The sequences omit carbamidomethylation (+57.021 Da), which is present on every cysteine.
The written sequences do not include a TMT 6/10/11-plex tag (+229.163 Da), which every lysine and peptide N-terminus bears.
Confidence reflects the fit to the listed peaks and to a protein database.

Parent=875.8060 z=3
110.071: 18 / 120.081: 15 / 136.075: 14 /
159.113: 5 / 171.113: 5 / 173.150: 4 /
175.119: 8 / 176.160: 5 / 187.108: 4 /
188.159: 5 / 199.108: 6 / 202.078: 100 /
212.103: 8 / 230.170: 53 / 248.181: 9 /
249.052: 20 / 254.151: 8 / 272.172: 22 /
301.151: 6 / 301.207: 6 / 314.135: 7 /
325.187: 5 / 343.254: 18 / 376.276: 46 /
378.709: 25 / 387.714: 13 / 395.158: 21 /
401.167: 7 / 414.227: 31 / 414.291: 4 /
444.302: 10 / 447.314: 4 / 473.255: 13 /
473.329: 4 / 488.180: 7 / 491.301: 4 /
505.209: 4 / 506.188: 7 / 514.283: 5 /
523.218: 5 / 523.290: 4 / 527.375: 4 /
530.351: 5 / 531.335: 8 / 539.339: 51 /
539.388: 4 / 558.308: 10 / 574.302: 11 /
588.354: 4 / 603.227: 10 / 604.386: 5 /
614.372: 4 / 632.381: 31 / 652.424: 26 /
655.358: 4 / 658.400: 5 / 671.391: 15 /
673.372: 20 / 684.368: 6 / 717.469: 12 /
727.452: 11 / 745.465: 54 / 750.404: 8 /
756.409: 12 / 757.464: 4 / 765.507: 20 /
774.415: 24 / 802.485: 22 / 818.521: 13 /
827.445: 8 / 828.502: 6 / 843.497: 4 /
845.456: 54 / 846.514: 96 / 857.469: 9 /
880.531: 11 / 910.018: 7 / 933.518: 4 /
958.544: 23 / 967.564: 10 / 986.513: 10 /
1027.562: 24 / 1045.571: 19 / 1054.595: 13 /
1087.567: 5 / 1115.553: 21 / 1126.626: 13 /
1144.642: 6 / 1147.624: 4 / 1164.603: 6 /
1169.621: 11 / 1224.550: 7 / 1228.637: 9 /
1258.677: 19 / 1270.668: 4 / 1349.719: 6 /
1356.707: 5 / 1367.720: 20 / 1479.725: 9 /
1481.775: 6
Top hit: AGDTVTAISVNPTDSSDLLYK (99%)
Theoretical neutral mass: 2624.3951 Da
Precursor mass error: +0.4 ppm
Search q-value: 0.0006
Residues whose order the peaks leave open: G2-D3
Fragment annotation: imm(Y) at 136.075; cleaved tag at 230.170; SVN internal at 301.151; b1 at 301.207; PTD internal at 314.135; y1 at 376.276; PTDS internal at 401.167; b3 at 473.255; y2 at 539.339; b4 at 574.302; PTDSSD internal at 603.227; y3 at 652.424; b5-H2O at 655.358; b5 at 673.372; y10(2+) at 684.368; b6-H2O at 756.409; y4 at 765.507; b6 at 774.415; b7-H2O at 827.445; b7 at 845.456; y5 at 880.531; b8 at 958.544; y6 at 967.564; b9-H2O at 1027.562; b9 at 1045.571; y7 at 1054.595; b10-H2O at 1126.626; b10 at 1144.642; y8 at 1169.621; b11 at 1258.677; y9 at 1270.668; y10-H2O at 1349.719; y10 at 1367.720; y11 at 1481.775

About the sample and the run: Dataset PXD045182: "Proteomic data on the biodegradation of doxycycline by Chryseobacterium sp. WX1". Sample source (organism): Chryseobacterium sp. P567. Conditions of this sample: strain: WX1; material: cells; time: 24 h; medium: doxycycline degradation medium. Enzyme used for proteolysis: trypsin. Run on Orbitrap Exploris 480, fragmented with HCD.